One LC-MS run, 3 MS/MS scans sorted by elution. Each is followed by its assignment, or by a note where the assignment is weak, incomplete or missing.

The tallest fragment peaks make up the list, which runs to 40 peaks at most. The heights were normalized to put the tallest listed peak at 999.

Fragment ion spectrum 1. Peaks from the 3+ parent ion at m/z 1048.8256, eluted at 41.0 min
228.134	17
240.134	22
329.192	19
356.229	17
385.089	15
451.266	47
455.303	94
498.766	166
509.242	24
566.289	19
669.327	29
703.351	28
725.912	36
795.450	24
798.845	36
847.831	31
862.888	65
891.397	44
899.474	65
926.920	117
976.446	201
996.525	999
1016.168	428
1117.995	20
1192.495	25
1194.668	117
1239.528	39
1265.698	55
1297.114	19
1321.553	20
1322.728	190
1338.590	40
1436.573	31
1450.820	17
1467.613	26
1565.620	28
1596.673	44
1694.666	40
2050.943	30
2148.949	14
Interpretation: AVKRPNEDS[Phospho]DEDEEKGAVVPPVHDIYR (strong)
PTMs: phosphorylation on S9 | Theoretical neutral mass: 3143.4561 Da | Share of listed intensity explained: 95% | Measured neutral mass: 3143.455 Da
Assignments:
m/z 451.266: y(3)+
m/z 566.289: y(4)+
m/z 703.351: y(5)+
m/z 899.474: y(7)+
m/z 996.525: y(8)+
m/z 498.766: y(8)++
m/z 1194.668: y(10)+
m/z 1265.698: y(11)+
m/z 1322.728: y(12)+
m/z 1450.820: y(13)+
m/z 725.912: y(13)++
m/z 1117.995: y(19)++
m/z 455.303: b(4)+
m/z 795.450: b(7)+
m/z 1192.495: b(10)+
m/z 1321.553: b(11)+
m/z 1436.573: b(12)+
m/z 1565.620: b(13)+
m/z 1694.666: b(14)+
m/z 847.831: b(14)++
m/z 2148.949: b(19)+
m/z 1338.590: b(12)-H3PO4+
m/z 1467.613: b(13)-H3PO4+
m/z 1596.673: b(14)-H3PO4+
m/z 798.845: b(14)-H3PO4++
m/z 862.888: b(15)-H3PO4++
m/z 891.397: b(16)-H3PO4++
m/z 926.920: b(17)-H3PO4++
m/z 976.446: b(18)-H3PO4++
m/z 2050.943: b(19)-H3PO4+
m/z 1016.168: precursor-H3PO4+++
m/z 228.134: internal GAV
m/z 356.229: internal KGAV

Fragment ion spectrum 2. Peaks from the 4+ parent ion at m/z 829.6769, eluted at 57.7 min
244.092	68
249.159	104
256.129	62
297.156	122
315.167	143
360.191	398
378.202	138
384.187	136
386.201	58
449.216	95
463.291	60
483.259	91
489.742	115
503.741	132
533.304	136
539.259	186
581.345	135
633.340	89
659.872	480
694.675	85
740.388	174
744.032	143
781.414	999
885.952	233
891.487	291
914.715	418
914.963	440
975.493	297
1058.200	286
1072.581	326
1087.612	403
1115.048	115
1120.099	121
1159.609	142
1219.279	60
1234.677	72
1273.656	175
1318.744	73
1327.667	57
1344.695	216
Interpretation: no confident match
Measured neutral mass: 3314.678 Da

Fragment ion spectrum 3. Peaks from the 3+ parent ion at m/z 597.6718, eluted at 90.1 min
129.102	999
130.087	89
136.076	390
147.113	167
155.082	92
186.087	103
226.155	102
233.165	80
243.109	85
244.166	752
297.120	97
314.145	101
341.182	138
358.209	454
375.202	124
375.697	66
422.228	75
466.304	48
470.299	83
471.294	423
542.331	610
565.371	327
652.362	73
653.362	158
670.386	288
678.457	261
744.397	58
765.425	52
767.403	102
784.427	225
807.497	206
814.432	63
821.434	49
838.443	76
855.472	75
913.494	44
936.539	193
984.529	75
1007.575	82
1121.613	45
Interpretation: [Glu->pyro-Glu]-ELIKVLEEANQAINPK (moderate)
Measured neutral mass: 1789.994 Da
Assignments:
m/z 147.113: y(1)+
m/z 244.166: y(2)+
m/z 358.209: y(3)+
m/z 471.294: y(4)+
m/z 542.331: y(5)+
m/z 670.386: y(6)+
m/z 784.427: y(7)+
m/z 855.472: y(8)+
m/z 466.304: b(4)+
m/z 565.371: b(5)+
m/z 678.457: b(6)+
m/z 807.497: b(7)+
m/z 936.539: b(8)+
m/z 1007.575: b(9)+
m/z 1121.613: b(10)+
m/z 129.102: y(1)-H2O+
m/z 130.087: y(1)-NH3+
m/z 226.155: y(2)-H2O+
m/z 341.182: y(3)-NH3+
m/z 653.362: y(6)-NH3+
m/z 767.403: y(7)-NH3+
m/z 838.443: y(8)-NH3+
m/z 765.425: b(14)-H2O++
m/z 814.432: b(15)-NH3++
m/z 186.087: internal AN
m/z 243.109: internal NQ
m/z 314.145: internal ANQ
m/z 470.299: internal KVLE

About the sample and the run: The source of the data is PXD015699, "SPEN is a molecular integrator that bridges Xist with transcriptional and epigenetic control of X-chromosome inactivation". Organism of origin: Mus musculus. Digestion enzyme: trypsin. Instrument: Q Exactive HF-X, HCD.